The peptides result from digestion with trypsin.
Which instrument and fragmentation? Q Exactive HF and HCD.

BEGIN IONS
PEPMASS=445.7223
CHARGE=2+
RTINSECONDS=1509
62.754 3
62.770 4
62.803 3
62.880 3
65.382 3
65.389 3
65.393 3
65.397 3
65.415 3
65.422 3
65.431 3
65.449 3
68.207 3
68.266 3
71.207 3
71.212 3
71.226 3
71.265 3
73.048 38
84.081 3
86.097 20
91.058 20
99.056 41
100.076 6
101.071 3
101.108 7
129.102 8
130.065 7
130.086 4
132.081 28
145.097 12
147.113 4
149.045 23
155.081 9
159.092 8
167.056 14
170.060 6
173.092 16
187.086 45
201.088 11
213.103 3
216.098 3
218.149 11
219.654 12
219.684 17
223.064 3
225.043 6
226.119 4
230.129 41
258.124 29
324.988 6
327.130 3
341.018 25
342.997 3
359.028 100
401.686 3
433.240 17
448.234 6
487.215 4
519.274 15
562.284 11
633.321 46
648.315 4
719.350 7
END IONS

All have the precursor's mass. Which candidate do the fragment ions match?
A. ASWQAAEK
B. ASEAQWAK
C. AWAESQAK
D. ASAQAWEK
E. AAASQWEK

C.

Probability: 0.98
Annotation: 84.081 Imm-K-NH3; 101.071 Imm-Q; 101.108 Imm-K; 129.102 y1-H2O+; 130.086 y1-NH3+; 147.113 y1+; 159.092 Imm-W; 218.149 y2+; 230.129 a2+; 258.124 b2+; 401.686 y7-NH3++; 433.240 y4+; 562.284 y5+; 633.321 y6+
Likely interfering peptide: ATAEAIC(cam)R, charge 2, m/z 446.22; its peaks: 173.092 b2+; 448.234 y3+; 519.274 y4+; 648.315 y5+; 719.350 y6+